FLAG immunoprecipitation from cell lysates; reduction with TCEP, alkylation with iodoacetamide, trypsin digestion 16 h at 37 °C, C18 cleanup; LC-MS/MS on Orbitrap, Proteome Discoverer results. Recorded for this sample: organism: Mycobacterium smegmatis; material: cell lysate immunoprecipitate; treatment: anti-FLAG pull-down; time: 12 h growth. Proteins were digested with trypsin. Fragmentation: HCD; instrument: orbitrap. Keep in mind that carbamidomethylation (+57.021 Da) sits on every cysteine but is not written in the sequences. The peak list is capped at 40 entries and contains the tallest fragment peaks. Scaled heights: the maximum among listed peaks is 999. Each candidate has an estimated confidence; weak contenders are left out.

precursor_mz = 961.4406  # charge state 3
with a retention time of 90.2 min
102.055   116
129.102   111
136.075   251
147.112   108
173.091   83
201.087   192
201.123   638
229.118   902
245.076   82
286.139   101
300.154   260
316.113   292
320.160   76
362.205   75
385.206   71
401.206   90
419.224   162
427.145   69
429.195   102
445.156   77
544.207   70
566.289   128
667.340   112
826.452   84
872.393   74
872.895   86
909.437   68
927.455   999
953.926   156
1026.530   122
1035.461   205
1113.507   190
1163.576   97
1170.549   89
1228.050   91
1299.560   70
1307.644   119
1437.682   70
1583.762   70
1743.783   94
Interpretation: VEAEDLGVYYCFQ(deam)GSHVPYTFGGGTK
Confidence: highly likely
Mods: deamidation on Q13; Formula: C131H184N30O42S; Matched intensity: 93%; Bonds covered: 17 of 25; Precursor neutral mass: 2881.300 Da; Order not fixed by the main ion series: V1-E2, D5-L6, G7-V8, F12-Q13, G14-S15, P18-Y19, G23-T25
Peaks accounted for: 102.06 [immonium E] | 129.10 [y1-H2O] | 136.08 [immonium Y] | 147.11 [y1] | 173.09 [y4-NH3²⁺] | 201.09 [int EA] | 201.12 [a2] | 229.12 [b2] | 245.08 [int ED] | 286.14 [int DLG] | 300.15 [b3] | 316.11 [int AED] | 320.16 [int GVY] | 362.21 [y4] | 385.21 [int DLGV] | 401.21 [a4] | 419.22 [y5] | 429.20 [b4] | 445.16 [int EAED] | 566.29 [y6] | 667.34 [y7] | 872.39 [y16²⁺] | 872.90 [y16²⁺+i] | 909.44 [y9-H2O] | 927.46 [y9] | 953.93 [y17²⁺] | 1026.53 [y10] | 1035.46 [y18²⁺] | 1113.51 [y20²⁺] | 1163.58 [y11] | 1299.56 [b11] | 1307.64 [y13] | 1583.76 [y15] | 1743.78 [y16]